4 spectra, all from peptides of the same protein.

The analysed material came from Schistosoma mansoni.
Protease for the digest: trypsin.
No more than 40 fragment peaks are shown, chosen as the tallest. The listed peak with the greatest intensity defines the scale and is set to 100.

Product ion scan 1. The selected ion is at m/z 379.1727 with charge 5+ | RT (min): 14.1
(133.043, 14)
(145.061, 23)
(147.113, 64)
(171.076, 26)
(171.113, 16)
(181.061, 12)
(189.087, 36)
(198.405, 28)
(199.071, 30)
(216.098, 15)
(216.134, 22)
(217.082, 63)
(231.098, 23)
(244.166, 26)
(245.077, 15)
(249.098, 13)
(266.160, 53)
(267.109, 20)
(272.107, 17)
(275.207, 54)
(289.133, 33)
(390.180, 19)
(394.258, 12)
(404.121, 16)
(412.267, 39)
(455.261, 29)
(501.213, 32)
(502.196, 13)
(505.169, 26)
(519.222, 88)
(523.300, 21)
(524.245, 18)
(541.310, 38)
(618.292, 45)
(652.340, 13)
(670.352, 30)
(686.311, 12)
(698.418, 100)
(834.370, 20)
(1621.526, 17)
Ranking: {"C[Carbamidomethyl]KTEVTDEDGSEEHKK": "99%"}
What each peak is:
133.043  a1
145.061  internal GS
147.113  y1
189.087  internal TD-CO
199.071  internal TD-H2O
217.082  internal TD
231.098  internal TE
245.077  internal DE
249.098  internal EH-H2O
266.160  internal HK
267.109  internal EH
272.107  b2-NH3
275.207  y2
289.133  b2
390.180  b3
394.258  y3-H2O
412.267  y3
501.213  b4-H2O
502.196  b4-NH3
519.222  b4
523.300  y4-H2O
524.245  internal EEHK
541.310  y4
618.292  b5
652.340  y5-H2O
670.352  y5
834.370  b7

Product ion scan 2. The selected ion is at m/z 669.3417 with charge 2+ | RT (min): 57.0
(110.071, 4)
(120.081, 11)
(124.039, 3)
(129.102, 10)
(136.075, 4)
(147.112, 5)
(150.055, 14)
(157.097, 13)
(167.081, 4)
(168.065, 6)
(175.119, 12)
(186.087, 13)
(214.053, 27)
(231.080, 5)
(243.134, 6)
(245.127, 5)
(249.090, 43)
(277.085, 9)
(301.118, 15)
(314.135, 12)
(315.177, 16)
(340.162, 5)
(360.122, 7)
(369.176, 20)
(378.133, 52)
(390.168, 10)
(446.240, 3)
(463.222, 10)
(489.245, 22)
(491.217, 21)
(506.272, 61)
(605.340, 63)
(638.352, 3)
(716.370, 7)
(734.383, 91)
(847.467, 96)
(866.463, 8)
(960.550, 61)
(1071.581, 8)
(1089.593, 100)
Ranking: {"TM[Oxidation]ELIEVPFSR": "99%"}
What each peak is:
120.081  immonium F
175.119  y1
231.080  b2-H2O
243.134  internal EL
245.127  y2-NH3
249.090  b2
277.085  internal M[Oxidation]E
314.135  b3-CH4SO
360.122  b3-H2O
378.133  b3
390.168  internal M[Oxidation]EL
463.222  a4
489.245  y4-NH3
491.217  b4
506.272  y4
605.340  y5
716.370  y6-H2O
734.383  y6
847.467  y7
960.550  y8
1071.581  y9-H2O
1089.593  y9

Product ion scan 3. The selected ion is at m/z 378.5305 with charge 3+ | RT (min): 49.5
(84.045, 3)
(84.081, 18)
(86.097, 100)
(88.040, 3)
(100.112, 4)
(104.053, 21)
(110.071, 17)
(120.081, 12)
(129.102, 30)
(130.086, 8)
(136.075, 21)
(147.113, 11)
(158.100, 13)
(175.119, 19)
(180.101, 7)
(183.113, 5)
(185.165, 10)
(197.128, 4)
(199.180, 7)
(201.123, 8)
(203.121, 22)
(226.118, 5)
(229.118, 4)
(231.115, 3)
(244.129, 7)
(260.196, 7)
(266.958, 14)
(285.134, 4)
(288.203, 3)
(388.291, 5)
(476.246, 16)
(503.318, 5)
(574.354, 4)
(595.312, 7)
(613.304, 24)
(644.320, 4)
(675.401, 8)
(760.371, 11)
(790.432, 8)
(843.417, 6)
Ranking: {"LLM[Oxidation]FHSVDR": "99%"}
What each peak is:
86.097  immonium L/I
88.040  immonium D
104.053  immonium M
110.071  immonium H
120.081  immonium F
175.119  y1
199.180  a2
285.134  internal FH
476.246  y4
613.304  y5
760.371  y6
843.417  y7-CH4SO
Apparently also in the isolation window: MVLDTADKLK/3 at m/z 378.55, with y1 147.113, b2 231.115, y2 260.196, y3 388.291, y4 503.318, y5 574.354, y6 675.401, y7 790.432

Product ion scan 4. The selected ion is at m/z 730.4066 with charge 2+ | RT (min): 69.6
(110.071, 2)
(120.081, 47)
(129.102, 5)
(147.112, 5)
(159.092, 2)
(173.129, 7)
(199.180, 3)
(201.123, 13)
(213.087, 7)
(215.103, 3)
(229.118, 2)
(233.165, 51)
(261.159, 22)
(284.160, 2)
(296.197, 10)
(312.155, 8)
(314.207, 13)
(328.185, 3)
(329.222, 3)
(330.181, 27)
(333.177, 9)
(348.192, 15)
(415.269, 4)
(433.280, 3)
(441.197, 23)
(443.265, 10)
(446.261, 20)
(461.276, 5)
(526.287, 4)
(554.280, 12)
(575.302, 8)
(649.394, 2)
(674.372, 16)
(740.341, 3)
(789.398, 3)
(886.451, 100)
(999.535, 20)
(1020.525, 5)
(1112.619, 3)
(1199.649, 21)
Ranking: {"FISLLPDVEIGEK": "99%"}
What each peak is:
120.081  immonium F
129.102  y1-H2O
147.112  y1
173.129  internal IS-CO
201.123  internal IS
213.087  internal PD
215.103  internal DV
229.118  internal VE
233.165  a2
261.159  b2
296.197  internal ISL-H2O
312.155  internal PDV
314.207  internal ISL
330.181  b3-H2O
333.177  y3
348.192  b3
433.280  a4
441.197  internal PDVE
443.265  b4-H2O
446.261  y4
461.276  b4
554.280  internal PDVEI
575.302  y5
674.372  y6
789.398  y7
886.451  y8
999.535  y9
1112.619  y10
1199.649  y11

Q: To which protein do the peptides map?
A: Putative gelsolin (G4VIJ1).

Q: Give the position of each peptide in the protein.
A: LLMFHSVDR (168-176), TMELIEVPFSR (178-188), CKTEVTDEDGSEEHKK (236-251), FISLLPDVEIGEK (252-264).

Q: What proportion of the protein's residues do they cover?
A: Coverage by residue: 49 of 364 (13%).